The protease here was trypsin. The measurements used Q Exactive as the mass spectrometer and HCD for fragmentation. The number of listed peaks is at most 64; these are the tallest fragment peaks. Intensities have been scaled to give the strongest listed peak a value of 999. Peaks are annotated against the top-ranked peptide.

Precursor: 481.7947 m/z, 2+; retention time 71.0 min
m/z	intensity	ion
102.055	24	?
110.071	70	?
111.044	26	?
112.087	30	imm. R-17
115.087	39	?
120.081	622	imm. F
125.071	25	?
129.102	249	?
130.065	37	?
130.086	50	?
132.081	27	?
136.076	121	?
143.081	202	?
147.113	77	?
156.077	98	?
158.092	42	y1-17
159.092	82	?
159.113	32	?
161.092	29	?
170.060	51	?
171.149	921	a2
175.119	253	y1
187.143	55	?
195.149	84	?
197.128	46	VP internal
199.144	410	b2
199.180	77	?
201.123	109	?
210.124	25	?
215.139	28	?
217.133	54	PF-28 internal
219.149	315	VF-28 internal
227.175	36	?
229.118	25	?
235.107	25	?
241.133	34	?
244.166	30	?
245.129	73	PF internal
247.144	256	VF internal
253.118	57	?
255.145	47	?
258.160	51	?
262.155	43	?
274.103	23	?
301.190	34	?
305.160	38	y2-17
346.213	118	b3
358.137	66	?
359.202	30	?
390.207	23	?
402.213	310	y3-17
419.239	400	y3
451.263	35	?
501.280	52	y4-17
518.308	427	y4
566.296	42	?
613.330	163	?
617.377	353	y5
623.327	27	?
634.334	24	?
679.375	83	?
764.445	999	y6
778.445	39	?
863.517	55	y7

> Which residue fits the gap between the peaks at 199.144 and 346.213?
The interval measures 147.069 and matches phenylalanine (F), residue mass 147.068.

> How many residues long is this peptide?
Its length is 8 residues.

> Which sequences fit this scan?
VVFVVPFR
Confidence: very high, 99%

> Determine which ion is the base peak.
The ion y6 gives the peak at m/z 764.445; it corresponds to the last 6 residues (FVVPFR), charge 1+.

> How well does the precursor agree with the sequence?
Theoretical m/z 481.7947; mass error -0.1 ppm.

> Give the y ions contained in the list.
y1, y3, y4, y5, y6 and y7.

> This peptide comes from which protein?
LD24119p (A9UNG3), residues 298 to 305; the same sequence is also encoded elsewhere (other genes: 2).